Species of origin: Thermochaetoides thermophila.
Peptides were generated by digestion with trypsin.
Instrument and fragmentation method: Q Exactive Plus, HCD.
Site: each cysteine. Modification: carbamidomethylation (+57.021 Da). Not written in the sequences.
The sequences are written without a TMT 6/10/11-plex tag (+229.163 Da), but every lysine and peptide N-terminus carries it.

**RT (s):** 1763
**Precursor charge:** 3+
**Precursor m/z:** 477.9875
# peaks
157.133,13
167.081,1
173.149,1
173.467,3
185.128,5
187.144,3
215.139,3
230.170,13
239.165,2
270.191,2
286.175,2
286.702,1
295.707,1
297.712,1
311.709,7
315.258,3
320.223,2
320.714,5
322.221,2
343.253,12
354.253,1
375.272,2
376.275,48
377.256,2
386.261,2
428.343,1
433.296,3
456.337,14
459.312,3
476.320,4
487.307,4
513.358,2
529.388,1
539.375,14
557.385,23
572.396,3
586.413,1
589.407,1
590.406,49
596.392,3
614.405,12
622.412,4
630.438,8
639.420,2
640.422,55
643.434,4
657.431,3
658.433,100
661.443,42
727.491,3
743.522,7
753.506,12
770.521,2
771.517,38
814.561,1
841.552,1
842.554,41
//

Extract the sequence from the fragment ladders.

The precursor ion (m/z 477.9875, charge 3+) has a neutral mass of 1430.941 Da.

The y ions, taken from the C-terminus, build up from water plus a proton (19.018):
y1 376.275: +357.257 = K(+229.16)
y3 590.406: +214.131 = a mass that would fit L/I + T
y4 661.443: +71.037 = A
Spacing between the final y ion and MH+: 770.50 = a gap that this step does not resolve

b ions: N-terminus first, starting mass one proton (1.007):
b1 343.253: +342.246 = L/I with the terminal +229.16
b2 456.337: +113.084 = L/I
b3 557.385: +101.048 = T
b4 658.433: +101.048 = T
b5 771.517: +113.084 = L/I
b6 842.554: +71.037 = A
From the last b ion up to MH+ less water: 571.38 = a gap that this step does not resolve

Reading, N- to C-terminus: LLTTLA<214.131>K (unresolved stretches are given as masses). Mass does not tell L from I, so L stands for either.

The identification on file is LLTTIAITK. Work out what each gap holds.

Gap 214.131 -> IT (214.132)
Whole peptide: calculated 1430.948 Da, measured 1430.941.

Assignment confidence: 0.99
Fragment annotation: int. IA-CO (157.13) | int. IA (185.13) | int. LT-CO (187.14) | int. LT (215.14) | whole tag (230.17) | y2^2+ (239.17) | int. TIA (286.18) | y3-H2O^2+ (286.70) | y3^2+ (295.71) | a1 (315.26) | y4-H2O^2+ (322.22) | b1 (343.25) | y1 (376.28) | a2 (428.34) | b2 (456.34) | y2-H2O (459.31) | a3 (529.39) | b3-H2O (539.38) | b3 (557.39) | y3-H2O (572.40) | y3 (590.41) | a4 (630.44) | b4-H2O (640.42) | y4-H2O (643.43) | b4 (658.43) | y4 (661.44) | a5 (743.52) | b5-H2O (753.51) | b5 (771.52) | a6 (814.56) | b6 (842.55)